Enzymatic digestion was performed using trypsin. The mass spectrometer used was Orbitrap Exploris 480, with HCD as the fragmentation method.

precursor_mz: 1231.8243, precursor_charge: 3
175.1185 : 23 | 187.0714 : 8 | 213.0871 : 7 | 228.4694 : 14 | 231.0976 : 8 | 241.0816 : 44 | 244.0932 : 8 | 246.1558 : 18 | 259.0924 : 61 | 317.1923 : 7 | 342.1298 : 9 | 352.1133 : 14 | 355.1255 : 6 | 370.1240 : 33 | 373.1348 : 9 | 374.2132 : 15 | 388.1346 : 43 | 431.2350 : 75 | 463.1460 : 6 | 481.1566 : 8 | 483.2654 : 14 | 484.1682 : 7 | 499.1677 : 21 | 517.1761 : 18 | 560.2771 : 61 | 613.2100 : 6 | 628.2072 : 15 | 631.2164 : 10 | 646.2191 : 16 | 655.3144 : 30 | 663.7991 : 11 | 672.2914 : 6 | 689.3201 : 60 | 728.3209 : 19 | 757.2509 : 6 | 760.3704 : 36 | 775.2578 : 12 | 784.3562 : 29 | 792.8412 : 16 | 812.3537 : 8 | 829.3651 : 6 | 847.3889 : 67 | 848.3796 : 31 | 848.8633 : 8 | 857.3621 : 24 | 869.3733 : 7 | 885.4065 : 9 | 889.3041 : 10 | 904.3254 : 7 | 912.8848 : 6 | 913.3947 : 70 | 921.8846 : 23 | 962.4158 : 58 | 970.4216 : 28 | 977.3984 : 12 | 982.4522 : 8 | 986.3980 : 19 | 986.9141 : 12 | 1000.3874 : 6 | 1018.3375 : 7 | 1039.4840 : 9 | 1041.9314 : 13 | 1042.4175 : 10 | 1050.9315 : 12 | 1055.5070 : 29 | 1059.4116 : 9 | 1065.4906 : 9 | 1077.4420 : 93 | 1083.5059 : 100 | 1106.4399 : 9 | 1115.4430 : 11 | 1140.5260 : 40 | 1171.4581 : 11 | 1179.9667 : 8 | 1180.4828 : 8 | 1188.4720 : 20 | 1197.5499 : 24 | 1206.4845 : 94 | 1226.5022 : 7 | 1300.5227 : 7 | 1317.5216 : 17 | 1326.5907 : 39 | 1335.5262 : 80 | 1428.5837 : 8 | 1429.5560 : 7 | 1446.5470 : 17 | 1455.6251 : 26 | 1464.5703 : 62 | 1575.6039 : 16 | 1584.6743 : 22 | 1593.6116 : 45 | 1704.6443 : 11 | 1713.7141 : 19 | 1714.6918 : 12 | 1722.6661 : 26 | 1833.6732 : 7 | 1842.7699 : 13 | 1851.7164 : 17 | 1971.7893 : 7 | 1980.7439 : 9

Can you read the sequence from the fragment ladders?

The precursor at m/z 1231.8243 with charge 3+ has a neutral mass of 3692.451 Da.

y-ion series, C-terminus onward, starting at 19.018 (water plus a proton):
y1 175.1185: +156.1007 = R
y2 246.1558: +71.0373 = A
y3 317.1923: +71.0365 = A
y4 374.2132: +57.0209 = G
y5 431.2350: +57.0218 = G
y6 560.2771: +129.0421 = E
y7 689.3201: +129.0430 = E
y9 847.3889: +158.0688 = a gap that could be A + S, or G + T
y10 962.4158: +115.0269 = D
y11 1077.4420: +115.0262 = D
y12 1206.4845: +129.0425 = E
y13 1335.5262: +129.0417 = E
y14 1464.5703: +129.0441 = E
y15 1593.6116: +129.0413 = E
y16 1722.6661: +129.0545 = E
y18 1980.7439: +258.0778 = possibly E + E
Interval from the last y ion to the full peptide (MH+): 1712.71 = an unresolved gap

b series read N-terminus first; origin at a proton (1.007):
b ion 483.2654: +482.2581 = an unresolved gap
b ion 655.3144: +172.0490 = a gap that could be D + G
b ion 784.3562: +129.0418 = E
b ion 913.3947: +129.0385 = E
b ion 970.4216: +57.0269 = G
b ion 1083.5059: +113.0843 = L/I
b ion 1140.5260: +57.0201 = G
b ion 1197.5499: +57.0239 = G
b ion 1326.5907: +129.0408 = E
b ion 1455.6251: +129.0344 = E
b ion 1584.6743: +129.0492 = E
b ion 1713.7141: +129.0398 = E
b ion 1842.7699: +129.0558 = E

From b 1842.7699, y 1722.6661 and the neutral mass: 129.03 = E

Partial sequence: <gap 482.2581><gap 172.0490>EEGLGGEEEEEEEEEEEDD<gap 158.0688>EEGGAAR. Any L could be I.

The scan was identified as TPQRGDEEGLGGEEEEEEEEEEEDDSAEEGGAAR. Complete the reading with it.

TPQR accounts for the 482.2581 gap (calc. 482.260).
GD accounts for the 172.0490 gap (calc. 172.048).
SA accounts for the 158.0688 gap (calc. 158.069).
Calculated mass 3692.448 Da; observed 3692.451 Da.

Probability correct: 99%
Peak annotations: 175.1185 y1+, 187.0714 internal EG, 231.0976 internal EE-CO, 241.0816 internal EE-H2O, 244.0932 internal GGE, 246.1558 y2+, 259.0924 internal EE, 317.1923 y3+, 370.1240 internal EEE-H2O, 373.1348 internal GGEE, 374.2132 y4+, 388.1346 internal EEE, 431.2350 y5+, 483.2654 b4+, 517.1761 internal EEEE, 560.2771 y6+, 655.3144 b6+, 663.7991 b13++, 672.2914 y7-NH3+, 689.3201 y7+, 728.3209 b14++, 784.3562 b7+, 792.8412 b15++, 847.3889 y9+, 857.3621 b16++, 885.4065 a8+, 912.8848 b17-H2O++, 913.3947 b8+, 921.8846 b17++, 962.4158 y10+, 970.4216 b9+, 977.3984 b18-H2O++, 986.3980 b18++, 1042.4175 b19-NH3++, 1050.9315 b19++, 1055.5070 a10+, 1065.4906 b10-H2O+, 1077.4420 y11+, 1083.5059 b10+, 1106.4399 b20-H2O++, 1115.4430 b20++, 1140.5260 b11+, 1171.4581 b21-NH3++, 1179.9667 b21++, 1188.4720 y12-H2O+, 1197.5499 b12+, 1206.4845 y12+, 1317.5216 y13-H2O+, 1326.5907 b13+, 1335.5262 y13+, 1446.5470 y14-H2O+, 1455.6251 b14+, 1464.5703 y14+, 1575.6039 y15-H2O+, 1584.6743 b15+, 1593.6116 y15+, 1704.6443 y16-H2O+, 1713.7141 b16+, 1722.6661 y16+, 1833.6732 y17-H2O+, 1842.7699 b17+, 1971.7893 b18+, 1980.7439 y18+